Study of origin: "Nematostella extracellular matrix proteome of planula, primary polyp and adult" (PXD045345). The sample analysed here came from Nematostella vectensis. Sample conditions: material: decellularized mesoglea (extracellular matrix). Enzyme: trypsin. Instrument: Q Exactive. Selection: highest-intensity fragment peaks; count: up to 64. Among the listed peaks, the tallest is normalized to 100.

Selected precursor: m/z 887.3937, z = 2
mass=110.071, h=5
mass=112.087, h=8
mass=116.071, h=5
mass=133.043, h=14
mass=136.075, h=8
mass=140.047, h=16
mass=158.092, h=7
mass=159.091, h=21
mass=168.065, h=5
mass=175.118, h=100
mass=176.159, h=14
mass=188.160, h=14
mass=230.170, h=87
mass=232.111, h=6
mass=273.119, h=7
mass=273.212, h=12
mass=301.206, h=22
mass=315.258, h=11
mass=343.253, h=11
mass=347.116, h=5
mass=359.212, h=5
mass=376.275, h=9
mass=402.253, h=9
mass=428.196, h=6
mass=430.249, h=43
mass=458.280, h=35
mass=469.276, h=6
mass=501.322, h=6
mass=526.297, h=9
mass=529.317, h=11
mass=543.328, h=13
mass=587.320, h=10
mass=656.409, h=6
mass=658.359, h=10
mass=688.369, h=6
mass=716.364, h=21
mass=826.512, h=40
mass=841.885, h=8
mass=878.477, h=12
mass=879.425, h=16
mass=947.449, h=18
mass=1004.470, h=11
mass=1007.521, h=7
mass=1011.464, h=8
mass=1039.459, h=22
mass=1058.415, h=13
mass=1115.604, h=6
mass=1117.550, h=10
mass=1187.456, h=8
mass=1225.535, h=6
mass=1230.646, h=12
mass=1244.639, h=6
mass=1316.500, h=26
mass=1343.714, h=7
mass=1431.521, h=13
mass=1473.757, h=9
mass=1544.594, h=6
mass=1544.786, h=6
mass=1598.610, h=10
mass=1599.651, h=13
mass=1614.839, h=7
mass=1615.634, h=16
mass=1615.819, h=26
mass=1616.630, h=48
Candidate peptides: {"(+229.16)-LDEEYC(+57.02)WC(+57.02)VDR": "confident, 99%"}
Mods: a TMT 6/10/11-plex tag on the N-terminus, carbamidomethylation on C6 and carbamidomethylation on C8
Precursor error: +1.5 ppm
Bond coverage: 8 of 10
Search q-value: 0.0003
Protein: Uncharacterized protein (NEMVEDRAFT_v1g196524, A7RFR0)
Location: 342-352
Organism: Nematostella vectensis
Measured neutral mass: 1772.773 Da
Identified fragments:
- immonium R-17, 112.087
- immonium C(cam), 133.043
- immonium Y, 136.075
- y1-17, 158.092
- immonium W, 159.091
- y1, 175.118
- cleaved tag, 230.170
- y2-17, 273.119
- a1, 315.258
- b1, 343.253
- b2, 458.280
- b3, 587.320
- a4, 688.369
- b4, 716.364
- b5, 879.425
- a6, 1011.464
- b6, 1039.459
- y7, 1058.415
- y8, 1187.456
- b7, 1225.535
- y9, 1316.500
- y10, 1431.521
- b10, 1599.651